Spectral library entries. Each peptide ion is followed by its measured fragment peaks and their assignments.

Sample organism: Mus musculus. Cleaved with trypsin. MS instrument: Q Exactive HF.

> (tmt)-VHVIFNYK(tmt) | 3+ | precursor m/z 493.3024
120.0810 29 imm F
136.0758 5 imm Y
173.1496 3
176.1597 3
185.1648 2
186.1529 2
188.1596 2
209.1399 2
216.0656 1
217.0970 2
219.6549 16
229.1668 2
230.1701 41 tag ion
233.1647 3
233.6523 17 b2^2
245.0919 1
247.1964 1
248.1808 2
250.1184 1
262.1183 2 FN internal
269.1890 3
283.1864 8 b3^2
301.2434 14 a1
315.2587 1
325.7308 4
328.2344 2
329.2382 41 b1
339.7285 1 b4^2
343.2535 1
376.2753 26 y1
386.2597 1
422.3075 2
438.3022 14 a2
465.2939 5
466.2971 100 b2
521.3288 2 y2-H2O
537.3708 8 a3
539.3388 16 y2
549.3228 1
564.3624 1
565.3655 28 b3
636.3553 5 y3-NH3
643.4333 2
653.3815 12 y3
664.3499 2
678.4495 3 b4
783.4232 3 y4-NH3
800.4499 11 y4
811.4177 1
Probability correct: 0.99

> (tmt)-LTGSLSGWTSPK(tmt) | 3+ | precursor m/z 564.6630
120.0811 14
132.0810 12
136.0759 24
143.1182 10
157.0972 5
158.0927 3
159.0919 52 imm W
171.0765 3
175.1192 9
175.1564 3
185.1649 6
187.0869 3
188.1598 8
216.1136 6
225.1961 9
230.1703 100 tag ion
237.1682 18 y2^2
315.2596 15 a1
343.2544 23 b1
376.2758 79 y1
416.2246 3
432.2297 15
433.2974 8
437.7687 3
444.3022 8 b2
473.2464 31
473.3287 64 y2
475.3441 6
476.3477 6
490.3193 20
491.2831 5
501.3237 15 b3
504.3343 6
537.2449 11
545.3136 9
560.3608 27 y3
570.3452 7 b4-H2O
571.3657 12
572.3156 22
577.3001 3
587.3242 14 y9-H2O^2
588.3552 32 b4
602.3346 15
603.4030 6
619.3616 6
636.3118 6
661.4091 15 y4
668.3098 3
673.4460 8 a5
685.3998 13
700.4083 8
701.4404 13 b5
703.3823 17
731.3776 57
760.4783 7 a6
770.4603 3 b6-H2O
788.4716 17 b6
796.3694 12
802.4525 7
814.4883 5
827.4833 9 b7-H2O
830.4461 28
845.4938 20 b7
943.5309 5
Probability correct: 0.99